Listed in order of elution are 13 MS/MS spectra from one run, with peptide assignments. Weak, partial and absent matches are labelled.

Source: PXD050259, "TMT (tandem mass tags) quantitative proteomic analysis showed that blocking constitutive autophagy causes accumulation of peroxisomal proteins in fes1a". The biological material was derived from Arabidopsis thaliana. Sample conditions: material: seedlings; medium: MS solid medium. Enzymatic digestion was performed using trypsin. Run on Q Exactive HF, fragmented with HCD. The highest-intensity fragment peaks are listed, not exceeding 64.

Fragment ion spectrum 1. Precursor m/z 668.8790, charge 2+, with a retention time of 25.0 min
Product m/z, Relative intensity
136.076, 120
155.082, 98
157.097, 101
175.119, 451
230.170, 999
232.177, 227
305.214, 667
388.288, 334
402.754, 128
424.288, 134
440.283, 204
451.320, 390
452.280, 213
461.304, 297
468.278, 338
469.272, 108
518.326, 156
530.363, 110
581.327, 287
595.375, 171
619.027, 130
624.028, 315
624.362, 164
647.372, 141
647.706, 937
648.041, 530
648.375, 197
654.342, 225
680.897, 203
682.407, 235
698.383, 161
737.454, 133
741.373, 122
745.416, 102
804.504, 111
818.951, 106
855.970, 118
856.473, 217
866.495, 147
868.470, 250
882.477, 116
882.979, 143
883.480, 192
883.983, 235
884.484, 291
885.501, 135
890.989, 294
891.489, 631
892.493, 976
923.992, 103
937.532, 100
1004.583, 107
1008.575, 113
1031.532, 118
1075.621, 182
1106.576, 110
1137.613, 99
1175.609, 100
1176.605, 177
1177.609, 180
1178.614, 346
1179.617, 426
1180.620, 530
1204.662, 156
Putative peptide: (+304.21)-YGESGSK(+304.21) selected as M+1, 50%; anything else, 50%
What each peak is: [(136.076, "imm. Y"), (305.214, "whole tag"), (440.283, "a1"), (451.320, "y1"), (468.278, "b1"), (595.375, "y3"), (654.342, "b3"), (682.407, "y4"), (741.373, "b4"), (868.470, "y6")]

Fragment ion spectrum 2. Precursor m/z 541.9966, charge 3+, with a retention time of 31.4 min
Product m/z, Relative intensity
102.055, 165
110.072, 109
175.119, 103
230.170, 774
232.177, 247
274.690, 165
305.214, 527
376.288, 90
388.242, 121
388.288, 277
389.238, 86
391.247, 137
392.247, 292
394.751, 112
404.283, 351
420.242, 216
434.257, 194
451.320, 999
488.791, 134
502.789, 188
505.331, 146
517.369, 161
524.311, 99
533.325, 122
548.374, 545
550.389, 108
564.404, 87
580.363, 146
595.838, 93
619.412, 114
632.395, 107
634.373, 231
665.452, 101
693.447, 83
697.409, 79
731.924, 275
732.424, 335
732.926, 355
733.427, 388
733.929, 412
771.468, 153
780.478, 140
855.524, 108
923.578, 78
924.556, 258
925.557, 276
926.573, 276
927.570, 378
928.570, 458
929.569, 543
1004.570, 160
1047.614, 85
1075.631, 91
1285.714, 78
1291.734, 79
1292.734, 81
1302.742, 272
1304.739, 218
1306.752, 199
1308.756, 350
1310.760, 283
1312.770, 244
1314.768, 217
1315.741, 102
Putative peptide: (+304.21)-VIRDSEAPK(+304.21) selected as M+1, 98%
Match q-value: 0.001
What each peak is: [(102.055, "imm. E"), (274.690, "y2 2+"), (305.214, "whole tag"), (376.288, "a1"), (394.751, "b4 2+"), (404.283, "b1"), (451.320, "y1"), (502.789, "b6 2+"), (517.369, "b2"), (548.374, "y2"), (619.412, "y3"), (771.468, "b4-NH3"), (1004.570, "b6")]

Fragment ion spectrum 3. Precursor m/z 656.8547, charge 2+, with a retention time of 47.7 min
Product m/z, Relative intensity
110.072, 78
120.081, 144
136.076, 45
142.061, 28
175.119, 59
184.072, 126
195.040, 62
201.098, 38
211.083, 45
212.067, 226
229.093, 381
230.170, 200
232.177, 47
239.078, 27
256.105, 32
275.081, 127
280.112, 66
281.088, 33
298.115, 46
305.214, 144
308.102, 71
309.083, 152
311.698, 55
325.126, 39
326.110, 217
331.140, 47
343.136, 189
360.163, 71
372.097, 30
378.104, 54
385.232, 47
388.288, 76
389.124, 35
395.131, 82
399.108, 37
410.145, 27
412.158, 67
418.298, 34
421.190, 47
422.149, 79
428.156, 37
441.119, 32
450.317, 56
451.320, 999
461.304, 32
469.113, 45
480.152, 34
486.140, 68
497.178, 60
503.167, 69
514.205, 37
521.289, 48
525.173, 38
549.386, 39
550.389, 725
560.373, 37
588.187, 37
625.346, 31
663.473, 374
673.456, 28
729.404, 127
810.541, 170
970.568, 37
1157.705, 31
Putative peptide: NNNC(+57.02)FLVK(+304.21), 99%
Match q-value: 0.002
What each peak is: [(120.081, "imm. F"), (201.098, "a2"), (211.083, "b2-H2O"), (212.067, "b2-NH3"), (229.093, "b2"), (275.081, "NC(+57.02) internal"), (305.214, "whole tag"), (325.126, "b3-H2O"), (326.110, "b3-NH3"), (343.136, "b3"), (389.124, "NNC(+57.02) internal"), (421.190, "C(+57.02)FL internal"), (422.149, "NC(+57.02)F internal"), (451.320, "y1"), (486.140, "b4-NH3"), (503.167, "b4"), (550.389, "y2"), (663.473, "y3"), (810.541, "y4"), (970.568, "y5")]

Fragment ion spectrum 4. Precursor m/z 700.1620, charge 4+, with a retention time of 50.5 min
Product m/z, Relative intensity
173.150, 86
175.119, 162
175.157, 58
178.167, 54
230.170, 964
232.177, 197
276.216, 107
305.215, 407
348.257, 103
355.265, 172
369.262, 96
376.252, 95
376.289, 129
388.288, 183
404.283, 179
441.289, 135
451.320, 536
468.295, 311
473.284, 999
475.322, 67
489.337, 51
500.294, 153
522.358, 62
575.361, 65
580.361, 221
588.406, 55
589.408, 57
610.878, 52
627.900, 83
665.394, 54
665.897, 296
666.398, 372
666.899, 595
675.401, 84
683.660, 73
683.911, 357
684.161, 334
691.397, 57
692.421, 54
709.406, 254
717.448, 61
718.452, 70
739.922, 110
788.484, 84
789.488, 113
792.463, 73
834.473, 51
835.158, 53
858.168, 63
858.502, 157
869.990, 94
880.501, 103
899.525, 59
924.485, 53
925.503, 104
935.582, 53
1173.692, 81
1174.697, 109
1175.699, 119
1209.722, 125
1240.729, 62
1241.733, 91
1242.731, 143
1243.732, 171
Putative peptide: (+304.21)-K(+304.21)M(+15.99)DLTAEELK(+304.21)EEK(+304.21) selected as M+1, 99%
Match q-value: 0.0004
What each peak is: [(305.215, "whole tag"), (369.262, "b1 2+"), (451.320, "y1"), (500.294, "b3 2+"), (580.361, "y2"), (627.900, "y5 2+"), (683.911, "y6-NH3 2+"), (691.397, "y3-H2O"), (692.421, "y6 2+"), (709.406, "y3"), (792.463, "y8 2+"), (834.473, "y9-NH3 2+"), (899.525, "y10 2+"), (935.582, "b3-CH4SO")]

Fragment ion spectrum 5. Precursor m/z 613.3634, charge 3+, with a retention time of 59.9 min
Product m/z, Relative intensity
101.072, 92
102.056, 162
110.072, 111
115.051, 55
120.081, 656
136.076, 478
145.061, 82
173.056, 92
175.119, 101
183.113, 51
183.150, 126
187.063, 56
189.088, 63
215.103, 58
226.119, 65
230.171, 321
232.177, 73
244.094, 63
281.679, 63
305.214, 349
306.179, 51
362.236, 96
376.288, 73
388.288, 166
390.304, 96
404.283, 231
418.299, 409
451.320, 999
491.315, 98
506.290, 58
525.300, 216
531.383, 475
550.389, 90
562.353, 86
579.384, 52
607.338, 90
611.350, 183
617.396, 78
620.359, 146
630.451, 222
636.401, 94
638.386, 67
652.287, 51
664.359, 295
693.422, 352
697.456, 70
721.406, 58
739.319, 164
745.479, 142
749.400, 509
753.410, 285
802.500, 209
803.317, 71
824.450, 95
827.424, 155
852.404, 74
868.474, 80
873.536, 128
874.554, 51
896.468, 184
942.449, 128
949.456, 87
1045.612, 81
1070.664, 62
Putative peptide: (+304.21)-LLVDGAN(+0.98)GVGGQK(+304.21) selected as M+1, 85%; anything else, 15%
What each peak is: [(101.072, "imm. Q"), (244.094, "DGA internal"), (281.679, "y2-NH3 2+"), (305.214, "whole tag"), (390.304, "a1"), (418.299, "b1"), (451.320, "y1"), (531.383, "b2"), (562.353, "y2-NH3"), (579.384, "y2"), (630.451, "b3"), (636.401, "y3"), (693.422, "y4"), (745.479, "b4"), (802.500, "b5"), (873.536, "b6")]

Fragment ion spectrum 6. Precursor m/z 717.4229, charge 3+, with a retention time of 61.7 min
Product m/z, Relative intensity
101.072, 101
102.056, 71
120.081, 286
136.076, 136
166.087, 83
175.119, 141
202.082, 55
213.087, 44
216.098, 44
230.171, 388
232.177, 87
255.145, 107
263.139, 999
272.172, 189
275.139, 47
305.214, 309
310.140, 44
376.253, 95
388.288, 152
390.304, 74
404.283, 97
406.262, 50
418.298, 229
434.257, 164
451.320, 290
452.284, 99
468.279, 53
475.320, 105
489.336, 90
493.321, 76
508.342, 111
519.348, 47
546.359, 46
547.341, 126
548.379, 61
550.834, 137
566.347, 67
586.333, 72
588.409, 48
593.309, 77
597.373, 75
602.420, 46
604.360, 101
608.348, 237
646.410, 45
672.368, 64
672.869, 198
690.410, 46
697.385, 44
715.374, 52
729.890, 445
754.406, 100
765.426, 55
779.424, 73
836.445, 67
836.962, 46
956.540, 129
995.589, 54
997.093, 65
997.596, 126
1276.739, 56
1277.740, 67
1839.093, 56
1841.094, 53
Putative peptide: (+304.21)-ELVK(+304.21)DLQEVNTPR selected as M+1, 90%
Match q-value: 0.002
What each peak is: [(101.072, "imm. Q"), (102.056, "imm. E"), (175.119, "y1"), (255.145, "y2-NH3"), (272.172, "y2"), (305.214, "whole tag"), (406.262, "a1"), (434.257, "b1"), (519.348, "a2"), (547.341, "b2"), (586.333, "y5"), (597.373, "b5 2+"), (646.410, "b3"), (715.374, "y6")]

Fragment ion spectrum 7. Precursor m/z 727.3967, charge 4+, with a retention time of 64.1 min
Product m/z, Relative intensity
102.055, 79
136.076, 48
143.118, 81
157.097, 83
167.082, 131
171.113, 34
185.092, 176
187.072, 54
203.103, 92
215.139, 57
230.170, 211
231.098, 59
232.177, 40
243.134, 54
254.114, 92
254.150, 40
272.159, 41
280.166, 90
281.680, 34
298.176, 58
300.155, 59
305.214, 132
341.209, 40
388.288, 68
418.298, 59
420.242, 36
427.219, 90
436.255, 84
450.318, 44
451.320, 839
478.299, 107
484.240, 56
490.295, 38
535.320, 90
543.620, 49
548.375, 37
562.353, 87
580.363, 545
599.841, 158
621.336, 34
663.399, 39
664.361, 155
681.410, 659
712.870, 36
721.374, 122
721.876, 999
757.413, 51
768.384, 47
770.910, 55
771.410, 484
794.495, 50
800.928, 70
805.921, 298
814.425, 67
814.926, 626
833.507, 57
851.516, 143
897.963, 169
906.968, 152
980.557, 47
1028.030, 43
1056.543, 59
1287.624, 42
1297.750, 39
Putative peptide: (+304.21)-MSK(+304.21)NEEDVSPSLEGLTEK(+304.21) selected as M+1, 99%
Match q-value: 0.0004
What each peak is: [(102.055, "imm. E"), (143.118, "GL-CO internal"), (157.097, "SP-CO internal"), (167.082, "SP-H2O internal"), (171.113, "GL internal"), (185.092, "SP internal"), (187.072, "EG internal"), (203.103, "TE-CO internal"), (215.139, "LT internal"), (231.098, "TE internal"), (243.134, "LE internal"), (254.150, "GLT-H2O internal"), (272.159, "GLT internal"), (280.166, "PSL-H2O internal"), (281.680, "y2-H2O 2+"), (298.176, "PSL internal"), (300.155, "LEG internal"), (305.214, "whole tag"), (341.209, "y3 2+"), (427.219, "PSLE internal"), (436.255, "b1"), (451.320, "y1"), (478.299, "b3 2+"), (484.240, "PSLEG internal"), (535.320, "b4 2+"), (562.353, "y2-H2O"), (580.363, "y2"), (599.841, "b5 2+"), (663.399, "y3-H2O"), (664.361, "b6 2+"), (681.410, "y3"), (712.870, "b7-H2O 2+"), (721.876, "b7 2+"), (771.410, "b8 2+"), (794.495, "y4"), (805.921, "b9-H2O 2+"), (814.926, "b9 2+"), (833.507, "y5-H2O"), (851.516, "y5"), (897.963, "b11-H2O 2+"), (906.968, "b11 2+"), (980.557, "y6"), (1028.030, "b13 2+"), (1056.543, "b14 2+")]

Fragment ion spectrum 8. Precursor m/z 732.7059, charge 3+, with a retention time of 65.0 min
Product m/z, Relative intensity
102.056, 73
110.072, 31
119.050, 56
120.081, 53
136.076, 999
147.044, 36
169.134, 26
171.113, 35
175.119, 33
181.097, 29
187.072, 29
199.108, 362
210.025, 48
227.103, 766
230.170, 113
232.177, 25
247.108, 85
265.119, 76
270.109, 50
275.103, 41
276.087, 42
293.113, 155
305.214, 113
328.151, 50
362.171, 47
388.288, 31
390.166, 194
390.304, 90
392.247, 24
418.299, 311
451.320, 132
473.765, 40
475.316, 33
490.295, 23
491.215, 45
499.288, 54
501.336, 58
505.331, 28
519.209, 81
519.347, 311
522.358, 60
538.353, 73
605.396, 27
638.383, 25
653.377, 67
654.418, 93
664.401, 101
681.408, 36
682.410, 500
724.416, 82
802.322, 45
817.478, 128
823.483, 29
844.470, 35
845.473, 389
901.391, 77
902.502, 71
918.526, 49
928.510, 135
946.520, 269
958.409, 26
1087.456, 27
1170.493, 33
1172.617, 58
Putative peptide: (+304.21)-QGM(+15.99)DAMSEEFNIAK(+304.21) selected as M+1, 15%; (+304.21)-QGMDAM(+15.99)SEEFNIAK(+304.21) selected as M+1, 15%; anything else, 70%
The fragments leave the site open.
What each peak is for the leading candidate: [(102.056, "imm. E"), (120.081, "imm. F"), (305.214, "whole tag"), (451.320, "y1"), (490.295, "b2"), (505.331, "y2-NH3"), (522.358, "y2"), (1170.493, "b8")]

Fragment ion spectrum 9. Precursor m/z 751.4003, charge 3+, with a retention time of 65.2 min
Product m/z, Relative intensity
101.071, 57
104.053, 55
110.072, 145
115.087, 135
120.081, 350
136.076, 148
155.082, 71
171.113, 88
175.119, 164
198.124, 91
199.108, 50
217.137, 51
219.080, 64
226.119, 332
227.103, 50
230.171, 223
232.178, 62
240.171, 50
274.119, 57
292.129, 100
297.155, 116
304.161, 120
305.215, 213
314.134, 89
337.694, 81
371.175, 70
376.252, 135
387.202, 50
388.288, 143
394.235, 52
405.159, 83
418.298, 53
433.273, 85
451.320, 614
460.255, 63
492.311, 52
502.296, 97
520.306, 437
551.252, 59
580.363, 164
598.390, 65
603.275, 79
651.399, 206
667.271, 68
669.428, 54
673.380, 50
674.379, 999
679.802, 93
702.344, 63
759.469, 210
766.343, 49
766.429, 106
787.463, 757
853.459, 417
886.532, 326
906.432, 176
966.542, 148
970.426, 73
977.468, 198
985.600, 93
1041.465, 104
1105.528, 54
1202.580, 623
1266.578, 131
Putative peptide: (+304.21)-AGSPGIVVPQAGFVSM(+15.99)EER selected as M+1, 99%
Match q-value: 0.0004
What each peak is: [(101.071, "imm. Q"), (104.053, "imm. M"), (120.081, "imm. F"), (175.119, "y1"), (297.155, "PQA internal"), (304.161, "y2"), (305.215, "whole tag"), (376.252, "b1"), (433.273, "b2"), (492.311, "a3"), (502.296, "b3-H2O"), (520.306, "b3"), (603.275, "y5-CH4SO"), (667.271, "y5"), (674.379, "b5"), (702.344, "y6-CH4SO"), (759.469, "a6"), (766.343, "y6"), (787.463, "b6"), (886.532, "b7"), (906.432, "y8-CH4SO"), (970.426, "y8"), (977.468, "y9-CH4SO"), (985.600, "b8"), (1041.465, "y9"), (1105.528, "y10-CH4SO"), (1202.580, "y11-CH4SO"), (1266.578, "y11")]

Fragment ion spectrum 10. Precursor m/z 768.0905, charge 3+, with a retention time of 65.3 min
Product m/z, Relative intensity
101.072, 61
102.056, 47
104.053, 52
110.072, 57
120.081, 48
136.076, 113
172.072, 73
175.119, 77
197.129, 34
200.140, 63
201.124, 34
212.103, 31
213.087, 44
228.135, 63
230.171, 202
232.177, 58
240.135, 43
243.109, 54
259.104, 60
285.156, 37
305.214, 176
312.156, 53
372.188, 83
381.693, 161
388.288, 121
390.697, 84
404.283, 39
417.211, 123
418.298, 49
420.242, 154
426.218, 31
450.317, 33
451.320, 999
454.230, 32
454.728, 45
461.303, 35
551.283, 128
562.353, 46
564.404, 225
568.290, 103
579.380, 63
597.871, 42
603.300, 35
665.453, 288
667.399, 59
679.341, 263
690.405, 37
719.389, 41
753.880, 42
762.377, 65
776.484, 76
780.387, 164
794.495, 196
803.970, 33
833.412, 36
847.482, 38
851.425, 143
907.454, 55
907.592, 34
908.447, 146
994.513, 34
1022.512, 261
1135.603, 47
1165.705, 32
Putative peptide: (+304.21)-DMQTAGNISGNLETIK(+304.21) selected as M+2, 99%
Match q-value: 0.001
What each peak is: [(101.072, "imm. Q"), (102.056, "imm. E"), (104.053, "imm. M"), (172.072, "GN internal"), (200.140, "NI-CO internal"), (201.124, "IS internal"), (228.135, "NI internal"), (243.109, "AGN internal"), (259.104, "SGN internal"), (285.156, "GNI internal"), (305.214, "whole tag"), (372.188, "GNIS internal"), (420.242, "b1"), (451.320, "y1"), (551.283, "b2"), (564.404, "y2"), (665.453, "y3"), (679.341, "b3"), (762.377, "b4-H2O"), (776.484, "y4-H2O"), (780.387, "b4"), (794.495, "y4"), (833.412, "b5-H2O"), (851.425, "b5"), (908.447, "b6")]

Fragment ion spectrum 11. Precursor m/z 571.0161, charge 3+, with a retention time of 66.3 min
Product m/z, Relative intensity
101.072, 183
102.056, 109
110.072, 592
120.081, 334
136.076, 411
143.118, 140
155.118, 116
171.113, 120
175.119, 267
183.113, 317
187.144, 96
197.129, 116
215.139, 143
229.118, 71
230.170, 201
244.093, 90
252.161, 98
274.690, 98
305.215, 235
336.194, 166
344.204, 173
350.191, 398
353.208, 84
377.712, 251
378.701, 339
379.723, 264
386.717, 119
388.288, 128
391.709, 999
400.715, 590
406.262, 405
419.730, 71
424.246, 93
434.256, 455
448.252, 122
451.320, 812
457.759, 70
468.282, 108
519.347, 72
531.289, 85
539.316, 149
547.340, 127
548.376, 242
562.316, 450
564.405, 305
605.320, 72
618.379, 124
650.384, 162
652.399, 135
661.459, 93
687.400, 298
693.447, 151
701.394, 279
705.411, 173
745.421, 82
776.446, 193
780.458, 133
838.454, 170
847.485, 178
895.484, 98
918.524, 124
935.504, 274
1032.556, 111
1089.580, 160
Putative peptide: (+304.21)-ELASAAAVELK(+304.21) selected as M+1, 99%
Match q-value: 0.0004
What each peak is: [(102.056, "imm. E"), (305.215, "whole tag"), (406.262, "a1"), (434.256, "b1"), (451.320, "y1"), (519.347, "a2"), (547.340, "b2"), (564.405, "y2"), (618.379, "b3"), (687.400, "b4-H2O"), (693.447, "y3"), (705.411, "b4"), (776.446, "b5"), (847.485, "b6"), (918.524, "b7")]

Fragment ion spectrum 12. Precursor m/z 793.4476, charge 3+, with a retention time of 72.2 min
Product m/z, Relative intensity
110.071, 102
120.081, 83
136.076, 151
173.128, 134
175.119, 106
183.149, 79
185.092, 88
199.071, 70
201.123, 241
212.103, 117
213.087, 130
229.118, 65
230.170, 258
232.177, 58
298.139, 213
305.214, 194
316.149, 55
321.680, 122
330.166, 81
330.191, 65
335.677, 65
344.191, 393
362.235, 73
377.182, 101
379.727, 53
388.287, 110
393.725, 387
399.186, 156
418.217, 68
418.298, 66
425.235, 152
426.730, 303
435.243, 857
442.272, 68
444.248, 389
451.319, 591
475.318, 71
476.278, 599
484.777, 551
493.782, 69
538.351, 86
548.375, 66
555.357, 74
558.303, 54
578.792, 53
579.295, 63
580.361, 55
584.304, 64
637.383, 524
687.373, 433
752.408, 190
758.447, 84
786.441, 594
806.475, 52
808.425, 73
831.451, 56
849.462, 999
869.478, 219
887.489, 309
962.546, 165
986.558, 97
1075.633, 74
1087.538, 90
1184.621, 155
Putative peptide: (+304.21)-GNPNVTVESVILPDGEK(+304.21) selected as M+2, 99%
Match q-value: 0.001
What each peak is: [(173.128, "VT-CO internal"), (185.092, "PD-CO internal"), (201.123, "VT internal"), (212.103, "NP internal"), (213.087, "PD internal"), (229.118, "VE internal"), (298.139, "VES-H2O internal"), (305.214, "whole tag"), (316.149, "VES internal"), (330.166, "TVE internal"), (362.235, "b1"), (425.235, "y5 2+"), (451.319, "y1"), (476.278, "b2"), (580.361, "y2"), (637.383, "y3"), (687.373, "b4"), (752.408, "y4"), (758.447, "a5"), (786.441, "b5"), (831.451, "y5-H2O"), (849.462, "y5"), (869.478, "b6-H2O"), (887.489, "b6"), (962.546, "y6"), (986.558, "b7"), (1075.633, "y7"), (1184.621, "b9-H2O")]

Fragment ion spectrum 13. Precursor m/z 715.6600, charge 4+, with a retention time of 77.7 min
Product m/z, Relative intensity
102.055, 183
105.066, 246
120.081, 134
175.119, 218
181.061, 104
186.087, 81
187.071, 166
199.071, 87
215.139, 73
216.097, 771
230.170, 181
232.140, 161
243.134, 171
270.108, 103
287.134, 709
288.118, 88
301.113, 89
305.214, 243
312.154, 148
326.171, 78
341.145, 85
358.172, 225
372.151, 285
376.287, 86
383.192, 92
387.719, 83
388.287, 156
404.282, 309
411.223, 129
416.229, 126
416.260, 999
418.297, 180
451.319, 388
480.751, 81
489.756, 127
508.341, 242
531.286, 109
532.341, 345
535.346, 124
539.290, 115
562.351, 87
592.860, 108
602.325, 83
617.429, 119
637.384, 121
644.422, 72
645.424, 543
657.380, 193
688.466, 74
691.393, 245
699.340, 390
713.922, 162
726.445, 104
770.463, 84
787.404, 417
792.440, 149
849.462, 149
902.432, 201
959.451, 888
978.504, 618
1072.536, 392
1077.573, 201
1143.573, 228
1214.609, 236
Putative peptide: (+304.21)-ISGETGEVLELLEDK(+304.21)EGK(+304.21) selected as M+1, 99%
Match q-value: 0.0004
What each peak is: [(102.055, "imm. E"), (270.108, "GET-H2O internal"), (288.118, "GET internal"), (305.214, "whole tag"), (418.297, "b1"), (451.319, "y1"), (508.341, "y2"), (535.346, "y4 2+"), (562.351, "b3"), (592.860, "y5 2+"), (637.384, "y3"), (657.380, "y6 2+"), (691.393, "b4"), (713.922, "y7 2+"), (770.463, "y8 2+"), (792.440, "b5"), (849.462, "b6"), (978.504, "b7"), (1077.573, "b8")]